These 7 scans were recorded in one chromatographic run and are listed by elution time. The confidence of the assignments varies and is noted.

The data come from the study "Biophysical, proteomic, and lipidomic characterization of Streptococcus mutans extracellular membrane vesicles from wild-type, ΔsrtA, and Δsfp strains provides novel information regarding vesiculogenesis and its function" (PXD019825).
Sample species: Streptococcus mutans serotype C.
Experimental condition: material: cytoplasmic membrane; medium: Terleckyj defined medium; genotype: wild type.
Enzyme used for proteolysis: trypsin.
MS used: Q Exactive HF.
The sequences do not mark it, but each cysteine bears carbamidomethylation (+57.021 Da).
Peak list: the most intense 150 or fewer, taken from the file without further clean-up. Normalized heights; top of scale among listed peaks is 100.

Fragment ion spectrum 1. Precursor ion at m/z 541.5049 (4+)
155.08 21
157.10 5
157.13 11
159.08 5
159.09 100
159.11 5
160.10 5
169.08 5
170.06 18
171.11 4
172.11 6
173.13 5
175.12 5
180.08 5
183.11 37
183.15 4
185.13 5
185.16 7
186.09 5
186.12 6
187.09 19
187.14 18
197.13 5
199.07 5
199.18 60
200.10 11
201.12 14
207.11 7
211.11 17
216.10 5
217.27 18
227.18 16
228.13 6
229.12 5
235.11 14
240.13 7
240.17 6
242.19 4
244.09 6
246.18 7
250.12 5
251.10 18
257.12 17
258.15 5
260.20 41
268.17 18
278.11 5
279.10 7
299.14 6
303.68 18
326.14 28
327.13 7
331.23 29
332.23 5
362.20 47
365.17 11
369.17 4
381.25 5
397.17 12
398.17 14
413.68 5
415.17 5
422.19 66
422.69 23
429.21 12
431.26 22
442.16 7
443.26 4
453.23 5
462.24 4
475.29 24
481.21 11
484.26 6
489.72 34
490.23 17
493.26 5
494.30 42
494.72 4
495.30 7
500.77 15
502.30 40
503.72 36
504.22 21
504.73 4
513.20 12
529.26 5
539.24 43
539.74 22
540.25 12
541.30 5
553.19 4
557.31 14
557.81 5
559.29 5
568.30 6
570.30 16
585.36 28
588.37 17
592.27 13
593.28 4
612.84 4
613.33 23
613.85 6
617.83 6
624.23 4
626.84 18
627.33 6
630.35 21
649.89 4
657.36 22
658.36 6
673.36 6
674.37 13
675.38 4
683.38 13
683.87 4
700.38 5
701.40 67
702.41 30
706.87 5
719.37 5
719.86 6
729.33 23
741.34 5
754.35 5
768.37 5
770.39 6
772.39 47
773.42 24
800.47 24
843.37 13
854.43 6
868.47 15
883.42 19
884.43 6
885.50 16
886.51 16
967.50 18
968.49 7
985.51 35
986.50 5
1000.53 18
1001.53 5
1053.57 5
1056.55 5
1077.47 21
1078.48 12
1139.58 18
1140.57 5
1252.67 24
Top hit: KGQDYHNYAWQN(+0.98)YYALK [fairly confident]
Calculated mass: 2161.9858 Da
Annotated peaks:
- y2, 260.20
- y3, 331.23
- y4, 494.30
- y5, 657.36
- y6, 772.39
- b2, 186.12
- b4, 429.21
- b5, 592.27
- b6, 729.33
- b6++, 365.17
- b7, 843.37
- b7++, 422.19
- b8++, 503.72
- b9, 1077.47
- b9++, 539.24
- y2-H2O, 242.19
- y7-NH3, 883.42
- b7-NH3++, 413.68
- int. YYA, 398.17
- int. YHN, 415.17
- int. N(+0.98)YY, 442.16
- int. N(+0.98)YYA, 513.20
- imm(W), 159.09
- imm(W) 13C, 160.10
- y3 13C, 332.23
- b7++ 13C, 422.69
- y4 13C, 495.30
- b8++ 13C, 504.22
- b8++ 13C2, 504.73
- b9++ 13C, 539.74
- b9++ 13C2, 540.25
- b5 13C, 593.28
- y5 13C, 658.36
- y7-NH3 13C, 884.43
- b9 13C, 1078.48

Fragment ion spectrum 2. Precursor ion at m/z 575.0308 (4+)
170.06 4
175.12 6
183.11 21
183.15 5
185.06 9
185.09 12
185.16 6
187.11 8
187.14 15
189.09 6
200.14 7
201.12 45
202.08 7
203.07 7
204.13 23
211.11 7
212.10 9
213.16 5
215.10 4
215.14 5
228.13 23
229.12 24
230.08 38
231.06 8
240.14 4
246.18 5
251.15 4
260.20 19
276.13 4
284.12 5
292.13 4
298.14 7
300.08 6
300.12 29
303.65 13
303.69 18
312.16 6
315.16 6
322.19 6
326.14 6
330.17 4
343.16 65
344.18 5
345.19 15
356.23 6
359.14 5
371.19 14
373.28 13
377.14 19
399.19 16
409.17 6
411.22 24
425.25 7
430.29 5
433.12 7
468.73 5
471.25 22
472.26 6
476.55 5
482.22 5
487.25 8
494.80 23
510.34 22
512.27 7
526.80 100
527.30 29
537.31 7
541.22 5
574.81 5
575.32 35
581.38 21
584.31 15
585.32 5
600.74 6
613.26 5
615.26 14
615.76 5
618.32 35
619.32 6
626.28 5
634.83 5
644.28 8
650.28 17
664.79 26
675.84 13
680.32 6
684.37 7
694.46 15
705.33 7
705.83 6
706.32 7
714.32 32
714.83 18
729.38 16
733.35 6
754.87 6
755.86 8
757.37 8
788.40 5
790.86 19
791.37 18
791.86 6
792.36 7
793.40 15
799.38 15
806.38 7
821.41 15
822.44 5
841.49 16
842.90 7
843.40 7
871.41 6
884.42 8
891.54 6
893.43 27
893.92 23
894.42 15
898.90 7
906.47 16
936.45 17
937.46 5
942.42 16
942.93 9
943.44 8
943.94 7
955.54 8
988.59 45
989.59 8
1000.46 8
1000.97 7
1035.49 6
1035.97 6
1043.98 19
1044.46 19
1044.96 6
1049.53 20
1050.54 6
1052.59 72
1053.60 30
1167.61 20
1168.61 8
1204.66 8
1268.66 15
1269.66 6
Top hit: IPSDVTSGIVVLSTQSGMPADGK + a calcium ion in place of two protons (+37.947 Da) (site open) [tentative]
Annotated peaks:
- y2, 204.13
- y12++, 615.26
- y13++, 664.79
- y14++, 714.32
- y16++, 799.38
- y17++, 842.90
- y18++, 893.43
- y20++, 1000.46
- y21++, 1043.98
- b5, 512.27
- b8, 757.37
- y2-NH3, 187.11
- y14-H2O++, 705.33
- y16-NH3++, 790.86
- y18-H2O++, 884.42
- y21-NH3++, 1035.49
- a2, 183.15
- y12++ 13C, 615.76
- y14-H2O++ 13C, 705.83
- y14-H2O++ 13C2, 706.32
- y14++ 13C, 714.83
- y16-NH3++ 13C, 791.37
- y16-NH3++ 13C2, 791.86
- y16-NH3++ 13C3, 792.36
- y17++ 13C, 843.40
- y20++ 13C, 1000.97

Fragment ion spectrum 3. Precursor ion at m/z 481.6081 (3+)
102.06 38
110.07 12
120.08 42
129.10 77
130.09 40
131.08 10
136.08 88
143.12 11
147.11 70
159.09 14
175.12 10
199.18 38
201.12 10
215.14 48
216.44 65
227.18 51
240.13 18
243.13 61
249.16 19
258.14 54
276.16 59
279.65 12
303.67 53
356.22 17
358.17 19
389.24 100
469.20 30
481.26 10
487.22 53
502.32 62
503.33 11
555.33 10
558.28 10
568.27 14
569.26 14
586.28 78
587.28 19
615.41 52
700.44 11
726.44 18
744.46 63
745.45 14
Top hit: NN(+0.98)KEVLELILEK [tentative] or N(+0.98)NKEVLELILEK [tentative]
Localization is not certain.
Annotated peaks under the best match:
- y1, 147.11
- y2, 276.16
- y3, 389.24
- y4, 502.32
- y5, 615.41
- y6, 744.46
- b3, 358.17
- b4, 487.22
- b5, 586.28
- y1-H2O, 129.10
- y1-NH3, 130.09
- y2-H2O, 258.14
- y6-H2O, 726.44
- b4-H2O, 469.20
- b5-H2O, 568.27
- b5-NH3, 569.26
- int. LI-CO, 199.18
- int. LE-CO, 215.14
- int. LI, 227.18
- int. LE, 243.13
- int. LEL, 356.22
- imm(E), 102.06
- y4 13C, 503.33
- b5 13C, 587.28
- y6 13C, 745.45

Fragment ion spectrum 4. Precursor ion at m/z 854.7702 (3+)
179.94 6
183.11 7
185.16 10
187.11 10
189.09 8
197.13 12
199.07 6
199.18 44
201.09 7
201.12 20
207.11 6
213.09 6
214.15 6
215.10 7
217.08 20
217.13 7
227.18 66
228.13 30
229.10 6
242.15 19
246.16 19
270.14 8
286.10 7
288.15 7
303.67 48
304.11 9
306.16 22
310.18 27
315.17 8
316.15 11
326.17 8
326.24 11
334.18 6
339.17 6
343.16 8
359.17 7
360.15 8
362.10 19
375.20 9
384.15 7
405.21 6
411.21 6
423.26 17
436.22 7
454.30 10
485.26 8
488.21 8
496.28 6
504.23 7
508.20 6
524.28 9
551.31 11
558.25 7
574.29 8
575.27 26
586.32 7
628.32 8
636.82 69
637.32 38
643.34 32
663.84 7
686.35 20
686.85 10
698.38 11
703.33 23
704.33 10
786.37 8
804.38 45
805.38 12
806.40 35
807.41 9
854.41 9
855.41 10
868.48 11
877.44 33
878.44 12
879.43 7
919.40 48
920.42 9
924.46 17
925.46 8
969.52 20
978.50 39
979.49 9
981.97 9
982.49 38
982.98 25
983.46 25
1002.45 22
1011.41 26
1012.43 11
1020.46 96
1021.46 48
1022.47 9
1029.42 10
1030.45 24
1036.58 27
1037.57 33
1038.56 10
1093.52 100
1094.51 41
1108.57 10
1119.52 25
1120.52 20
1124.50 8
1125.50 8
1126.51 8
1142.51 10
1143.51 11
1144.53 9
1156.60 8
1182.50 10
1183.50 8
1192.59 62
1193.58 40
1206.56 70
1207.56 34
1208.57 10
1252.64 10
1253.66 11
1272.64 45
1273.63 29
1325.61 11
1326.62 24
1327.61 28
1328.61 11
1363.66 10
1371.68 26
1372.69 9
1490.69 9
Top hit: LLVQPDLTFETVSVTDTQAEEAR [confident]
Calculated mass: 2561.2861 Da | Peptide ends: one end was not made by the enzyme
Annotated peaks:
- y2, 246.16
- y3, 375.20
- y4, 504.23
- y5, 575.27
- y6, 703.33
- y7, 804.38
- y8, 919.40
- y9, 1020.46
- y10, 1119.52
- y11, 1206.56
- b2, 227.18
- b3, 326.24
- b4, 454.30
- b10, 1156.60
- y5-NH3, 558.25
- y7-H2O, 786.37
- y9-H2O, 1002.45
- a2, 199.18
- int. TVS-H2O, 270.14
- int. TVS, 288.15
- int. VTD, 316.15
- int. PDL, 326.17
- y6 13C, 704.33
- y7 13C, 805.38
- y9 13C, 1021.46
- y9 13C2, 1022.47
- y10 13C, 1120.52
- y11 13C, 1207.56
- y11 13C2, 1208.57

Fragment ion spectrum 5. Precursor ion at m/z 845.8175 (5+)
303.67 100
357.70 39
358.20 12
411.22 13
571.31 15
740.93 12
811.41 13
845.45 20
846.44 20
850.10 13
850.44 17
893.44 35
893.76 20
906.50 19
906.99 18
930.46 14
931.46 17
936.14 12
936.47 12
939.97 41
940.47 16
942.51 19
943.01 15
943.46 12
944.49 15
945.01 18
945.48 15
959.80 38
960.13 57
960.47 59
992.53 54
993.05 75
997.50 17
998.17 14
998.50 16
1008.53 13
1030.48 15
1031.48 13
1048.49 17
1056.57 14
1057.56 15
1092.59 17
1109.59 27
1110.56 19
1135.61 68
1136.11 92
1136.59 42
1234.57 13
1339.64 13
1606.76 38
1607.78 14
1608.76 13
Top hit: VTGYNEPSLSWLAQMDDVSDKDYEGALVIVVDTANRPR at M+1 [fairly confident]
Calculated mass: 4223.0481 Da
Annotated peaks:
- y6++, 357.70
- y14++, 740.93
- y17++, 944.49
- y18++, 1008.53
- y22+++, 811.41
- y24++, 1339.64
- y24+++, 893.44
- y25+++, 936.14
- y26+++, 959.80
- y27+++, 997.50
- b10, 1048.49
- b11, 1234.57
- b9-H2O, 943.46
- b10-H2O, 1030.48
- y6++ 13C, 358.20
- y25+++ 13C, 936.47
- y26+++ 13C, 960.13
- y26+++ 13C2, 960.47
- b10-H2O 13C, 1031.48

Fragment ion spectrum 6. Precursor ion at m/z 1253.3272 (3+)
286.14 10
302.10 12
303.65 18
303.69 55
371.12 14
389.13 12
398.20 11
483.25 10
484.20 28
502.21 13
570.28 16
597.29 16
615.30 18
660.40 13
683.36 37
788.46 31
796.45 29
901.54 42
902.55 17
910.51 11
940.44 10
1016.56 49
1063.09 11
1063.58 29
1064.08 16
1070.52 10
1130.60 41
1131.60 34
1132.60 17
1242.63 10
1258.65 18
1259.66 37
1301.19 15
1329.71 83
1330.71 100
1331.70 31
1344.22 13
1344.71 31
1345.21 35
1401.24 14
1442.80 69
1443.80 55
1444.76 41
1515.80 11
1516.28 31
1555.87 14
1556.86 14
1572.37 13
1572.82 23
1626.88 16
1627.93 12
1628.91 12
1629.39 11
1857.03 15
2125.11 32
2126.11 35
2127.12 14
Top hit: IDGESILDNISFTLN(+0.98)PGDKTAIIAQNDIQSTALIR [tentative]
Annotated peaks:
- y6, 660.40
- y7, 788.46
- y8, 901.54
- y9, 1016.56
- y10, 1130.60
- y11, 1258.65
- y12, 1329.71
- y13, 1442.80
- y14, 1555.87
- y15, 1626.88
- y20, 2125.11
- y20++, 1063.09
- y24++, 1301.19
- y25++, 1344.71
- y26++, 1401.24
- y28++, 1515.80
- y30++, 1628.91
- b3, 286.14
- b5, 502.21
- b6, 615.30
- b10, 1070.52
- b5-H2O, 484.20
- b6-H2O, 597.29
- b9-NH3, 940.44
- int. DGE, 302.10
- int. DGES, 389.13
- int. PGDK, 398.20
- y8 13C, 902.55
- y10 13C, 1131.60
- y10 13C2, 1132.60
- y12 13C, 1330.71
- y25++ 13C, 1345.21
- y13 13C, 1443.80
- y14 13C, 1556.86
- y20 13C, 2126.11
- y20 13C2, 2127.12

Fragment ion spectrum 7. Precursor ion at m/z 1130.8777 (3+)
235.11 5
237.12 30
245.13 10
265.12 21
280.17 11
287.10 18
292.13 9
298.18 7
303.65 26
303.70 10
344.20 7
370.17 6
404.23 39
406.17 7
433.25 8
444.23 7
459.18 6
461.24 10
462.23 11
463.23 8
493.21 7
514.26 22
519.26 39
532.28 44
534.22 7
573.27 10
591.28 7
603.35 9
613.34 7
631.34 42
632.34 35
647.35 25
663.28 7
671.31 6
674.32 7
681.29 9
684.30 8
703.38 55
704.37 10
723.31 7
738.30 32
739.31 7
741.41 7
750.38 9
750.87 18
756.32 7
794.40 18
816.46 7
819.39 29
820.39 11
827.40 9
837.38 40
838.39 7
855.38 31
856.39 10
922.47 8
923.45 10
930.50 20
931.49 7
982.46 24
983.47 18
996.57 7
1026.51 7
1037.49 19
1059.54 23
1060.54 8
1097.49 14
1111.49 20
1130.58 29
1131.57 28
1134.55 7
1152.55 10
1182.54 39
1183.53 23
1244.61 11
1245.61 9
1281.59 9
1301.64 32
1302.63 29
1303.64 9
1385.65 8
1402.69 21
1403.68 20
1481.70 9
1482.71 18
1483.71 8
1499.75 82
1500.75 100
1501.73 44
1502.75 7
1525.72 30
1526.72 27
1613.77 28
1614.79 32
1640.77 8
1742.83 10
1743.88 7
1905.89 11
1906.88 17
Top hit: TYTEGFGVPSLYAVYQN(+0.98)PTGNAENIALDWAK [tentative] or TYTEGFGVPSLYAVYQ(+0.98)NPTGNAENIALDWAK [doubtful]
Localization is not certain.
Annotated peaks under the best match:
- y3, 404.23
- y4, 519.26
- y6, 703.38
- y7, 816.46
- y8, 930.50
- y9, 1059.54
- y11, 1244.61
- y12, 1301.64
- y13, 1402.69
- y14, 1499.75
- y14++, 750.38
- y15, 1614.79
- y16, 1742.83
- y17, 1905.89
- b2, 265.12
- b7, 756.32
- b8, 855.38
- b11, 1152.55
- y13-NH3, 1385.65
- y14-NH3, 1482.71
- b5-H2O, 534.22
- b6-H2O, 681.29
- b7-H2O, 738.30
- b8-H2O, 837.38
- b11-H2O, 1134.55
- a2, 237.12
- a8, 827.40
- int. YA, 235.11
- int. PSL-H2O, 280.17
- int. YQ, 292.13
- int. PSL, 298.18
- int. PTGN, 370.17
- int. PSLY, 461.24
- int. AVYQ, 462.23
- int. PSLYA, 532.28
- int. PSLYAV, 631.34
- y6 13C, 704.37
- b7-H2O 13C, 739.31
- b8 13C, 856.39
- y9 13C, 1060.54
- y11 13C, 1245.61
- y13 13C, 1403.68
- y14-NH3 13C, 1483.71
- y14 13C, 1500.75
- y17 13C, 1906.88